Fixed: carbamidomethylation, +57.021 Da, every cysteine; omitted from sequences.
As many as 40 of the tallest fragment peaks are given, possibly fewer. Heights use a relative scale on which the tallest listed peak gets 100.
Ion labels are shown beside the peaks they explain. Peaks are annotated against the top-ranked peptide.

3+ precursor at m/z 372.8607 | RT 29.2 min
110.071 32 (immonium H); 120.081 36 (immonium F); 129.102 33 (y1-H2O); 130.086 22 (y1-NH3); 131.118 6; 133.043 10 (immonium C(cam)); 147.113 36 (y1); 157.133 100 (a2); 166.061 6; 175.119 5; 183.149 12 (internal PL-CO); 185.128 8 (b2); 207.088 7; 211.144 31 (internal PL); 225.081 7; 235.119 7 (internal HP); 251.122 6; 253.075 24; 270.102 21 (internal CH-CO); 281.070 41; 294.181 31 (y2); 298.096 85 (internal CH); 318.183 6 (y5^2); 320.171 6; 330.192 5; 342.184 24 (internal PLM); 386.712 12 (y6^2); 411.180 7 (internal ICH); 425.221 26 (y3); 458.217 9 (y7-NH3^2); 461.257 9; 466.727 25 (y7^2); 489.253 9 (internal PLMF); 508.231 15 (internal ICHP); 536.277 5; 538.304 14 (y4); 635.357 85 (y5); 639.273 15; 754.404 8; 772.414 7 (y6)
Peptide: AICHPLMFK
Assignment confidence: very high
Molecular formula: C51H81N13O11S2
Intensity explained: 82%
Backbone bonds with an ion: 7 of 8
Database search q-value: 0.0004
Neutral mass: 1115.560 Da
Specificity: one end was not made by the enzyme
Order not fixed by the main ion series: A1-I2

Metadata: Conditions of this sample: run type: standard; material: synthetic tryptic peptide pool. Instrument = Orbitrap Fusion ETD; fragmentation = HCD. These are synthetic peptides, not a digest.